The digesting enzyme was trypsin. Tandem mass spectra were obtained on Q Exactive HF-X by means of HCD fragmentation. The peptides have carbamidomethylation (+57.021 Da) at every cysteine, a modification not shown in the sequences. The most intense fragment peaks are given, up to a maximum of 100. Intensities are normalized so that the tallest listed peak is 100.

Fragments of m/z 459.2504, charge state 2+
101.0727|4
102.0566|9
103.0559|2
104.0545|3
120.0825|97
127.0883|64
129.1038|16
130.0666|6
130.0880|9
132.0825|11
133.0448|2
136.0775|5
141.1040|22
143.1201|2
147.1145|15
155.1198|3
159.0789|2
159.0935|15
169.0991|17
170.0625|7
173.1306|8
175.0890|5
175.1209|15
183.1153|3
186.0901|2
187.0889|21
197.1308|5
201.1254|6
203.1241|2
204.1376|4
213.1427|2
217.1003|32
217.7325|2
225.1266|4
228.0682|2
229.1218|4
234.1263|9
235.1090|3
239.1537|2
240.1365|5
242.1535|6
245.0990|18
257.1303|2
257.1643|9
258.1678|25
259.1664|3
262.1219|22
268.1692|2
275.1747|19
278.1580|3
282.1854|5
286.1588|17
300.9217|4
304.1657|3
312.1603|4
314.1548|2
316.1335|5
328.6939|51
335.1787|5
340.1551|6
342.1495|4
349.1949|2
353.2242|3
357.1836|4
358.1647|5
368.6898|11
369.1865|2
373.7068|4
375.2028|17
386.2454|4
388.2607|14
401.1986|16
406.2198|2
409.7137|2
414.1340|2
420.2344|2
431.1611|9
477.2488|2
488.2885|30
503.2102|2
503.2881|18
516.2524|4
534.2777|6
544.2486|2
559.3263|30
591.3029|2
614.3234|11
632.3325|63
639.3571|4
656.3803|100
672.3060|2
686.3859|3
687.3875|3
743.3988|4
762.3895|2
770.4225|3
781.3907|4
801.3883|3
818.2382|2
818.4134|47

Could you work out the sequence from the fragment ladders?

Converting the precursor at m/z 459.2504 (2+) to neutral mass gives 916.486 Da.

From the C-terminus, the y series, with water plus one proton (19.018) as its origin:
y1 175.1209: +156.1031 = R
y2 304.1657: +129.0448 = E
y3 375.2028: +71.0371 = A
y4 488.2885: +113.0857 = L/I
y5 559.3263: +71.0378 = A
y6 656.3803: +97.0540 = P
y7 770.4225: +114.0422 = N
Between the last y ion and the whole peptide (MH+): 147.07 = F

The matched peptide is FNPALAER, calculated mass 916.477 Da. The ladders do not distinguish L from I.

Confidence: confident
Interpreted peaks: 175.1209: y1; 304.1657: y2; 375.2028: y3; 488.2885: y4; 559.3263: y5; 656.3803: y6; 328.6939: y6^2+; 770.4225: y7; 262.1219: b2; 639.3571: y6-NH3; 342.1495: b3-NH3; 234.1263: a2; 282.1854: int(PAL); 353.2242: int(PALA); 102.0566: imm. E; 120.0825: imm. F
Probably mixed in: VWEDIQK, 2+, precursor 459.25. Ions: 147.1145: y1; 275.1747: y2; 286.1588: b2; 388.2607: y3; 503.2881: y4; 632.3325: y5; 818.4134: y6